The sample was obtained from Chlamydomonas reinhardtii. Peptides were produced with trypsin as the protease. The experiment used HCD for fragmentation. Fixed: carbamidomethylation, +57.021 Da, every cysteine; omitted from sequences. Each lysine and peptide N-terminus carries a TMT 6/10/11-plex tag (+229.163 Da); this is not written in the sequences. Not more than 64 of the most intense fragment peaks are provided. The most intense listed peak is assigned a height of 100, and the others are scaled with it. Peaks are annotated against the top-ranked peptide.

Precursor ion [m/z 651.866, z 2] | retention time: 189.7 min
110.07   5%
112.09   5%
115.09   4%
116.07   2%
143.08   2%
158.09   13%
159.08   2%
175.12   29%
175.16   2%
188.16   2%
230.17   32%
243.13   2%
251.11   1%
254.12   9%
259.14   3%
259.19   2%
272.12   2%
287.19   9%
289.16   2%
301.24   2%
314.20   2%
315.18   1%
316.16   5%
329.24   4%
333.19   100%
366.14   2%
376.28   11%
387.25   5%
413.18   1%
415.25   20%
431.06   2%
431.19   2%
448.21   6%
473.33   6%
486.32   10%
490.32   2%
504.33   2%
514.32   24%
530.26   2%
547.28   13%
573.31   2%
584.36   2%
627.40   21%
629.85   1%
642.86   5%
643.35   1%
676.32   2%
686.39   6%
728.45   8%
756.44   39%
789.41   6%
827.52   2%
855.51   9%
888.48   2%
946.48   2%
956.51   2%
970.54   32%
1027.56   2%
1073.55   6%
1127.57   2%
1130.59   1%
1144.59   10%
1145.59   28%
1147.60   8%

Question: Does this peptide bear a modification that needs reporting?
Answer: No, none to report.

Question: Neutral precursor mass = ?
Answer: A neutral mass of 1301.717 Da follows from (m/z − 1.00728) × 2.

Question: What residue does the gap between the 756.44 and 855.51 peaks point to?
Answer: Here the gap is 99.07, a match for valine (V) with its residue mass of 99.07.

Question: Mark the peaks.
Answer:
mz,ion
175.12,y1
333.19,y3
448.21,y4
547.28,y5
676.32,y6
789.41,y7
888.48,y8
287.19,b1
415.25,b2
514.32,b3
627.40,b4
756.44,b5
855.51,b6
970.54,b7
1027.56,b8
158.09,y1-NH3
259.14,y2-NH3
315.18,y3-H2O
316.16,y3-NH3
431.19,y4-NH3
530.26,y5-NH3
259.19,a1
387.25,a2
486.32,a3
728.45,a5
827.52,a6
642.86,precursor-H2O++
643.35,precursor-NH3++
159.08,int GT
243.13,int LE
272.12,int VDG
112.09,R-NH3 immonium
230.17,tag ion

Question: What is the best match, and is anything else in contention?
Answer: GQVLEVDGTR
Certainty: 0.99

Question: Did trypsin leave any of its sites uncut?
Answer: The peptide contains none.

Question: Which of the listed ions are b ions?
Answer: b1, b2, b3, b4, b5, b6, b7 and b8.

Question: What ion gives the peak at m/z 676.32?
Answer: At m/z 676.32: y6, corresponding to the last 6 residues (EVDGTR), charge 1+.